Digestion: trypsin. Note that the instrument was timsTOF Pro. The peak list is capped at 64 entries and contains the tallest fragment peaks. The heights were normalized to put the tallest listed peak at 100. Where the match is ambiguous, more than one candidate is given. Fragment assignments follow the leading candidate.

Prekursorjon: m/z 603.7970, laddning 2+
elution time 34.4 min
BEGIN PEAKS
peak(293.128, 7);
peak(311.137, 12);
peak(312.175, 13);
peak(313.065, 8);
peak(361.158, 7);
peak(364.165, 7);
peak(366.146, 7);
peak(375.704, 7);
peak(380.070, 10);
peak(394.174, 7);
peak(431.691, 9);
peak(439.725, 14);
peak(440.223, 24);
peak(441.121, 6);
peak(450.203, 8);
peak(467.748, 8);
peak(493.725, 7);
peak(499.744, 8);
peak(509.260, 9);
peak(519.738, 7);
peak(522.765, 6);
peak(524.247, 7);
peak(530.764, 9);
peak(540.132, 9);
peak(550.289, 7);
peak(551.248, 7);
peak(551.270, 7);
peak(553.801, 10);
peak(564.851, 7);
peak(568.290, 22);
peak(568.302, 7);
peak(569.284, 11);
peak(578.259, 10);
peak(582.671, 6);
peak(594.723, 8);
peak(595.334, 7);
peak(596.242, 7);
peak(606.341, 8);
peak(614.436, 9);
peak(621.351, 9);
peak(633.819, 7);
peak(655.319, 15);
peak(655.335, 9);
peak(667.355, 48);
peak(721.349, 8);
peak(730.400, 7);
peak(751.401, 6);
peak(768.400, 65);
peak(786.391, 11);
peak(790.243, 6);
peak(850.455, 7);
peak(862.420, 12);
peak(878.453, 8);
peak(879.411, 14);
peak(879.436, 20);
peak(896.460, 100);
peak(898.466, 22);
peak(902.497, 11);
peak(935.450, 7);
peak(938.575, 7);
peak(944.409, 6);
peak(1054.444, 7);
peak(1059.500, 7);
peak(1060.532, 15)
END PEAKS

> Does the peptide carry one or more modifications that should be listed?
No.

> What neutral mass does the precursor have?
(m/z − 1.00728) × 2 = 1205.579 Da.

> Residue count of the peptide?
The peptide is 9 residues long.

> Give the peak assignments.
293.128 b2-H2O | 311.137 b2 | 312.175 y2 | 375.704 y6-H2O 2+ | 439.725 y7-H2O 2+ | 440.223 y7-NH3 2+ | 551.270 y4-NH3 | 568.290 y4 | 667.355 y5 | 768.400 y6 | 878.453 y7-H2O | 879.436 y7-NH3 | 896.460 y7

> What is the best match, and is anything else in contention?
FYQTVQQHR
Match confidence: confident

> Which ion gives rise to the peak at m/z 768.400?
m/z 768.400 = y6; the last 6 residues (TVQQHR), charge 1+.